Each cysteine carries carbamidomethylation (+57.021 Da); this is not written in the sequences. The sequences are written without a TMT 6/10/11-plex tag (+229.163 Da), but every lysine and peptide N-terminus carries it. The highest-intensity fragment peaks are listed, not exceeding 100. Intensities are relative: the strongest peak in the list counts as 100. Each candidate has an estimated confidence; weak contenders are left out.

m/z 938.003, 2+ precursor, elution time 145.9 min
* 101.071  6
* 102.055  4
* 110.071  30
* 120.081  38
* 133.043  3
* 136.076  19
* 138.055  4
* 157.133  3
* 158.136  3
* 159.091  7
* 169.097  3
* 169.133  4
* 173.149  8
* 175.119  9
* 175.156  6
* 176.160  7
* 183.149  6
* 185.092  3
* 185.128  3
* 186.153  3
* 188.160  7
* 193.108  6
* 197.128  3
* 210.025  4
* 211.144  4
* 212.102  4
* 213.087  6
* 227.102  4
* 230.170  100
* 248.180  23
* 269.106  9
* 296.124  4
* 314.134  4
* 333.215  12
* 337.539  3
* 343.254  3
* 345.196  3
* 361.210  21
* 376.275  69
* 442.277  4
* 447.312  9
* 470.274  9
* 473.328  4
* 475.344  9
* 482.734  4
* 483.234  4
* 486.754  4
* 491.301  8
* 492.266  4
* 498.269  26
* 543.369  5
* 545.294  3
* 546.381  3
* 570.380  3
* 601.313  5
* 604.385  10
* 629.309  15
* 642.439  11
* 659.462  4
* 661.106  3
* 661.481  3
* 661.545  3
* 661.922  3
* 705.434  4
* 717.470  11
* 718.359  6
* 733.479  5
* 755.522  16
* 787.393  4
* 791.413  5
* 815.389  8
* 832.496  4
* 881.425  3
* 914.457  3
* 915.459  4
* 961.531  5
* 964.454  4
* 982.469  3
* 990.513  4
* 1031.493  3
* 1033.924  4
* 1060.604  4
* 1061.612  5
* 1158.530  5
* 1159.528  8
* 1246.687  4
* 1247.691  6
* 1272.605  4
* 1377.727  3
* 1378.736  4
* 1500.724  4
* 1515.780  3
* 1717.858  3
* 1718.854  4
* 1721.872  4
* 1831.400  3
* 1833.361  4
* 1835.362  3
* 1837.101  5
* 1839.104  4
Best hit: MHMWVEDLLDK
Estimated probability: 99%
Alternative assignments: none found
Modifications: only the fixed ones
Calculated monoisotopic mass: 1873.9836 Da
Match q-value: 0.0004
Source protein: Prenylcysteine oxidase 1 (Pcyox1, Q9CQF9)
Organism: Mus musculus
Order not shown by the fragments: none
Peak annotations: 102.055: immonium E, 110.071: immonium H, 159.091: immonium W, 230.170: whole tag, 333.215: a1, 361.210: b1, 376.275: y1, 470.274: a2, 491.301: y2, 498.269: b2, 601.313: a3, 604.385: y3, 629.309: b3, 717.470: y4, 787.393: a4, 815.389: b4, 832.496: y5, 914.457: b5, 915.459: b5 isotope, 961.531: y6, 1060.604: y7, 1061.612: y7 isotope, 1158.530: b7, 1246.687: y8, 1377.727: y9, 1378.736: y9 isotope

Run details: Sample species: Mus musculus. Sample conditions: material: primary lung fibroblasts; tmt channels: control, hypoosmotic, hyperosmotic, low temperature, high temperature (duplicates) mixed in one run. For digestion, trypsin was used. Fragmentation was carried out by HCD, with Q Exactive as the instrument.